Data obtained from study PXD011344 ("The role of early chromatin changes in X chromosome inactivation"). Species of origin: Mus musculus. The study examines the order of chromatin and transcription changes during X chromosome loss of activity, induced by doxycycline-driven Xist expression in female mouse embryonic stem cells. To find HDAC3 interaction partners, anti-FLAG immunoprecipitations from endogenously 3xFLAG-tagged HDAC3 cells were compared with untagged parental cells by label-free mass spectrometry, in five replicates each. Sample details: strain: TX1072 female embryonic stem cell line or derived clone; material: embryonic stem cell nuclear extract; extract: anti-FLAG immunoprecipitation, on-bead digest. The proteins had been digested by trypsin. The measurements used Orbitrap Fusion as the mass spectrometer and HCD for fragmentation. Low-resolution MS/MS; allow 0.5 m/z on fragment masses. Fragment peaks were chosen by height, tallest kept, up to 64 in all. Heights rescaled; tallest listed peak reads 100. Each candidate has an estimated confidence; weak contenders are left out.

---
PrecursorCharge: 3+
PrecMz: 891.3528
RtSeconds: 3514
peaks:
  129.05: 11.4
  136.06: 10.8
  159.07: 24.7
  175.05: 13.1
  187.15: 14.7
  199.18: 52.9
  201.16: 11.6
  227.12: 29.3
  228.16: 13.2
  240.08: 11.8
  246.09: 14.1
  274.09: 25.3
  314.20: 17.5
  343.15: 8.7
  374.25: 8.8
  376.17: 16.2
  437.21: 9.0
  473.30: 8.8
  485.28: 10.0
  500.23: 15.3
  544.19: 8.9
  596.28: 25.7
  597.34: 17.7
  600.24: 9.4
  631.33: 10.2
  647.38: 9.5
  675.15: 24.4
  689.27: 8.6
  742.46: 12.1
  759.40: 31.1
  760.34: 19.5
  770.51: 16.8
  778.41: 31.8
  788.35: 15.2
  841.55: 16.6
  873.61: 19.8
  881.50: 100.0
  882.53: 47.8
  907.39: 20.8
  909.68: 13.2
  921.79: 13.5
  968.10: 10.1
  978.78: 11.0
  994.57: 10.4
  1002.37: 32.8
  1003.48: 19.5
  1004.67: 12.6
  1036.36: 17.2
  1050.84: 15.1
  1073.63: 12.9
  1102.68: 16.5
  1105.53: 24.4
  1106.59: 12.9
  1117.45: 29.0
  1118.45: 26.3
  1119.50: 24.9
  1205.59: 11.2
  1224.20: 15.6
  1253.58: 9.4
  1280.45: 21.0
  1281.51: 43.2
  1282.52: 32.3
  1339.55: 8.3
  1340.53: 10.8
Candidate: VSALEEDMDDVESSEEEEEEDEK - good, 90%
Formula: C105H162N24O55S | Error: +1.0 ppm | Bonds covered: 7 of 22 | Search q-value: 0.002 | Taxon: Mus musculus | Neutral mass: 2671.037 Da
Annotated peaks: 159.07 -> a2 | 187.15 -> b2 | 374.25 -> y3-NH3 | 500.23 -> b5 | 631.33 -> y5-H2O | 778.41 -> y6 | 907.39 -> y7 | 1036.36 -> y8 | 1105.53 -> b10 | 1106.59 -> b10 13C | 1339.55 -> y11